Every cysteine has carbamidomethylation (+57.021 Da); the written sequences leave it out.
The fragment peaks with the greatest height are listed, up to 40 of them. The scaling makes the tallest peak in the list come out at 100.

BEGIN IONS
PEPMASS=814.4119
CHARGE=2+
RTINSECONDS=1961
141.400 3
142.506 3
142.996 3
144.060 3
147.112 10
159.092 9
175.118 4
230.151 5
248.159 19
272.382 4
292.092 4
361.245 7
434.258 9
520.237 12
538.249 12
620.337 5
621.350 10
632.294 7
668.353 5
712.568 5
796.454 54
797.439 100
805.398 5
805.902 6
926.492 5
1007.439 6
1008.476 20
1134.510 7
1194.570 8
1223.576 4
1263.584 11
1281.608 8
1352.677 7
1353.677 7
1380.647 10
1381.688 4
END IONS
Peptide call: RHVLDNSGEWSVTK
Estimated confidence: 90%
Also possible: n/a
Modified residues: none; Elemental formula: C70H110N22O23; Precursor error: -1.3 ppm; Matched intensity: 35%; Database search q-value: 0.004; Source protein: Dephospho-CoA kinase domain-containing protein (DCAKD, Q8WVC6); Location: 173-186; Neutral mass: 1626.809 Da; Termini: one end was not made by the enzyme
Matched peaks:
1008.476: b9
248.159: y2
1263.584: b11-H2O
147.112: y1
621.350: b5
1380.647: b12
159.092: W immonium
434.258: y4
1194.570: b10
1281.608: b11
632.294: b11-H2O++
805.902: precursor-NH3++
230.151: y2-H2O
805.398: precursor-H2O++
620.337: y5

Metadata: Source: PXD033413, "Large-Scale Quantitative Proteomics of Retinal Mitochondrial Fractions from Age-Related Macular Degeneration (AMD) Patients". Organism(s): Homo sapiens. Sample details: material: retinal pigment epithelium, organelle-enriched fraction; clinical group: early AMD (Minnesota Grading System stage 2). Protease for the digest: trypsin. These spectra were measured on Orbitrap Fusion Lumos.